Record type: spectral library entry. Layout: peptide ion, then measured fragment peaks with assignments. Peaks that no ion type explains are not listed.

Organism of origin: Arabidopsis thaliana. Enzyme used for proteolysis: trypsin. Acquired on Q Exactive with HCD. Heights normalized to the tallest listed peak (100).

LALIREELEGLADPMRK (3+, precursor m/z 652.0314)
147.11 8 y1
157.13 12 a2
185.13 12 b2
266.16 19 y4^2
385.20 8 int(PMR)
444.24 7 y8^2
514.28 8 y4-NH3
531.31 100 y4
562.82 6 b10^2
646.34 18 y5
717.37 31 y6
820.42 6 y14-NH3^2
825.48 29 b7
828.94 7 y14^2
885.49 13 y15^2
885.99 17 y15^2+i
887.48 16 y8
910.57 7 a8
921.00 12 y16^2
938.56 10 b8
1067.61 10 b9
1124.63 45 b10
ID confidence: 0.99

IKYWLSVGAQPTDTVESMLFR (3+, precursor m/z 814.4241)
171.11 6 int(PT-CO)
173.13 7 int(LS-CO)
175.12 18 y1
199.11 11 int(PT)
201.12 10 int(LS)
257.12 12 int(GAQ)
314.13 14 int(PTD)
566.31 11 y4
648.31 27 y11^2
653.34 46 y5
782.39 77 y6
881.46 30 y7
947.54 15 b8
982.50 38 y8
1018.58 15 b9
1097.55 53 y9
1146.62 13 b10
1198.57 26 y10
1277.61 21 y11-H2O
1295.63 100 y11
ID confidence: 0.99